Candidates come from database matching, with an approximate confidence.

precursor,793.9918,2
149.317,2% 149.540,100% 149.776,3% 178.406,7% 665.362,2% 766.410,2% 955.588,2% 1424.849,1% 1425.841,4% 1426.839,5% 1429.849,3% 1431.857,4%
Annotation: no assignments
Potential peptides: {"[TMTpro]-VLDLQQIK[TMTpro] plus a sodium ion in place of a proton (+21.982 Da), site not determined": 0.40, "anything else": 0.60}
Precursor neutral mass: 1585.969 Da

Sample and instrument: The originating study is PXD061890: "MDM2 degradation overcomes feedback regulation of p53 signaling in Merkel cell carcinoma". Sample species: Homo sapiens. Enzyme: trypsin. The mass spectrometer used was Orbitrap Fusion Lumos, with HCD as the fragmentation method.